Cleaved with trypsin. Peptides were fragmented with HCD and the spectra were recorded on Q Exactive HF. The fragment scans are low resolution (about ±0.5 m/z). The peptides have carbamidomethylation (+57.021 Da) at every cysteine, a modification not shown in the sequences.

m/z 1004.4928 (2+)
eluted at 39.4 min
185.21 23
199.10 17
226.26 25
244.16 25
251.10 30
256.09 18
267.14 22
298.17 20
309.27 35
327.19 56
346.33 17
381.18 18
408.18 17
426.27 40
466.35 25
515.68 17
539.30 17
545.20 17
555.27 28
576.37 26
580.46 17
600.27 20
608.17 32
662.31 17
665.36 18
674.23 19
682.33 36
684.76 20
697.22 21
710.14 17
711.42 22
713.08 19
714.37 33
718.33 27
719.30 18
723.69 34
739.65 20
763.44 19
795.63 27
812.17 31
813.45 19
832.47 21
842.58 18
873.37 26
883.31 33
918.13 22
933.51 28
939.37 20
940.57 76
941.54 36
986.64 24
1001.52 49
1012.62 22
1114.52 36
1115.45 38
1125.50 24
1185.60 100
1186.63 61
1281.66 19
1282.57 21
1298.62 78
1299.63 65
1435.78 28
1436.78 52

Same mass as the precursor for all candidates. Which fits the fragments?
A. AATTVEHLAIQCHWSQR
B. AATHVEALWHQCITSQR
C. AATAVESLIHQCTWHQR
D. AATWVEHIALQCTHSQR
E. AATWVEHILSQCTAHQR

A
b and y ions matched in the spectrum: 14 for A, 6 for B, 5 for C, 5 for D and 5 for E.

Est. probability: 99%
Annotation: y4 at 576.37; y6 at 873.37; y7 at 1001.52; y8 at 1114.52; y9 at 1185.60; y10 at 1298.62; y11 at 1435.78; y11^2+ at 718.33; y13^2+ at 832.47; y14^2+ at 883.31; y15^2+ at 933.51; b3 at 244.16; y10-NH3 at 1281.66; b3-H2O at 226.26; b4-H2O at 327.19; b5-H2O at 426.27; b6-H2O at 555.27; y9 isotope at 1186.63; y10 isotope at 1299.63